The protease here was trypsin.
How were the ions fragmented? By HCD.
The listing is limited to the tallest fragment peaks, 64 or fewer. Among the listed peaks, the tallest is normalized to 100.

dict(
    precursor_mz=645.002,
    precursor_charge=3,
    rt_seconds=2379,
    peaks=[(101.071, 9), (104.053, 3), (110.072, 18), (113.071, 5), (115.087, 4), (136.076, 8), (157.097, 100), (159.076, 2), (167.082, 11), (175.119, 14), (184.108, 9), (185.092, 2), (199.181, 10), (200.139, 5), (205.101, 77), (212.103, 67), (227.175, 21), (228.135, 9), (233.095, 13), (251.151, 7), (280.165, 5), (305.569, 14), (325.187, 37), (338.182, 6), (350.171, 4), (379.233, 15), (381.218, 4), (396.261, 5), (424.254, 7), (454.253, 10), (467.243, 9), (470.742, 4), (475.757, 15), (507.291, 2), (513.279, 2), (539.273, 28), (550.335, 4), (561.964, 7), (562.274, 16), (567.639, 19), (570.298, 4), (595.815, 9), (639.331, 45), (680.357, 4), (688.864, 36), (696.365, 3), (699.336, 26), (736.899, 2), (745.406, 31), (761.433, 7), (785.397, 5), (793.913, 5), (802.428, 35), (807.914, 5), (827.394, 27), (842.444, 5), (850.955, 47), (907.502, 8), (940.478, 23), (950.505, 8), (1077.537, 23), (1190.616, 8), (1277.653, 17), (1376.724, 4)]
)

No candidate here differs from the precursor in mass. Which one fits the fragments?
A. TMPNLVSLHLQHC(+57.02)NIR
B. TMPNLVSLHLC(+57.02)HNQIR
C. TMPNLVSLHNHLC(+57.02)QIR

Option A. Compare the matched b and y ions: 19 for A, 16 for B and 15 for C.

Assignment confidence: almost certain, 99%
Ion assignments:
205.101: a2
212.103: int(PN)
850.955: y14++
639.331: y10++
325.187: int(PNL)
688.864: y11++
802.428: y13++
745.406: y12++
539.273: y8++
827.394: y6
699.336: y5
1077.537: y8
940.478: y7
567.639: y14+++
110.072: imm. H
1277.653: y10
562.274: y4
175.119: y1
233.095: b2
184.108: int(PN-CO)
101.071: imm. Q
595.815: y9++
228.135: int(NL)
1190.616: y9
424.254: int(PNLV)
251.151: int(LH)
338.182: int(SLH)
793.913: y13-NH3++
842.444: y14-NH3++
200.139: int(NL-CO)
350.171: y5++
470.742: y7++
1376.724: y11
680.357: y11-NH3++
104.053: imm. M
736.899: y12-NH3++